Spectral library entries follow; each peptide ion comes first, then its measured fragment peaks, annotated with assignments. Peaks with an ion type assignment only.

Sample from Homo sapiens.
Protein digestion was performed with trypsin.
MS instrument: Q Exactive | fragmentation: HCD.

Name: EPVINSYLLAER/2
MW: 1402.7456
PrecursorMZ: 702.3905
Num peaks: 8
136.077 57 Y immonium
175.122 29 y1
488.286 23 y4
601.377 23 y5
764.435 25 y6
851.477 54 y7
965.517 100 y8
1078.604 46 y9
Match confidence: 99%

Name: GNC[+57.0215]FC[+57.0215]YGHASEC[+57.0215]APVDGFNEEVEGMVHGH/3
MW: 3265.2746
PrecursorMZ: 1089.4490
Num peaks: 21
312.158 30 int. PVD
332.108 19 b3
350.163 46 y3
449.231 22 y4
637.297 59 y6
748.333 17 y7-H2O
766.332 44 y7
865.409 37 y8
867.877 17 y16-H2O^2
912.411 12 y17^2
994.454 45 y9
1105.473 15 y10-H2O
1123.469 34 y10
1283.454 17 b11
1384.570 17 y12
1514.523 100 b13
1539.623 13 y14-NH3
1556.637 48 y14
1655.700 14 y15
1752.748 35 y16
1825.702 13 b16
Match confidence: 99%